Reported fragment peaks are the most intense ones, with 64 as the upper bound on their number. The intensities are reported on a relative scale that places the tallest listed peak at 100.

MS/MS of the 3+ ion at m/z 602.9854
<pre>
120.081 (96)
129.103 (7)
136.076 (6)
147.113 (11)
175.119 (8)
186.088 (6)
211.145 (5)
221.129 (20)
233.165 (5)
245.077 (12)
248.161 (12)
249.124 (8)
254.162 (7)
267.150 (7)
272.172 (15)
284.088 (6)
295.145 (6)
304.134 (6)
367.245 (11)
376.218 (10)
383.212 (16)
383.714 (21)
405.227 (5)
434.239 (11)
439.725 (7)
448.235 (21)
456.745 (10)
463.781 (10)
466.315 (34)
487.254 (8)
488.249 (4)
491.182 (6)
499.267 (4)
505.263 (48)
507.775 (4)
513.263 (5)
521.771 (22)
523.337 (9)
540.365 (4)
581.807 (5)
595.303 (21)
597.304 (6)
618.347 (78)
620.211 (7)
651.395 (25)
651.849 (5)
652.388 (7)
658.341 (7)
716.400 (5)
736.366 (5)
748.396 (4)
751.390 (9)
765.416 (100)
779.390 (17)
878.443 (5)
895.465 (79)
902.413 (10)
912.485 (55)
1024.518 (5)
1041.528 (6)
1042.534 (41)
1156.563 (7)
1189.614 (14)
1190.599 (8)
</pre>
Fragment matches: y1 = 147.113, y2 = 248.161, y3 = 376.218, y4 = 505.263, y5 = 618.347, y6 = 765.416, y6(2+) = 383.212, y7 = 912.485, y7(2+) = 456.745, y8 = 1041.528, y9 = 1156.563, b2 = 254.162, b3 = 367.245, b4 = 466.315, b5 = 523.337, b6 = 651.395, b7(2+) = 383.714, b8 = 895.465, b8(2+) = 448.235, b9 = 1042.534, b9(2+) = 521.771, b10 = 1189.614, b10(2+) = 595.303, b11(2+) = 651.849, y1-18 = 129.103, y4-18 = 487.254, b3-18(2+) = 175.119, b8-17 = 878.443, b8-17(2+) = 439.725, b9-18 = 1024.518, int GQ = 186.088, int PL = 211.145, int DE = 245.077, int FF-28 = 267.150, int FF = 295.145, imm(F) = 120.081
First choice: RPLVGQDEFFLEQTK - 99%
Molecular formula: C82H127N21O25 | Calculated mass: 1805.9312 Da | Bond coverage: 13 of 14 | Protein: Ribosome biogenesis protein NOP53 (NOP53, Q9NZM5) | Location: 204-218 | Organism: Homo sapiens | Measured neutral mass: 1805.934 Da | Stretches of unproven order: R1-P2

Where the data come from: This sample is of Homo sapiens origin. The experiment used HCD for fragmentation.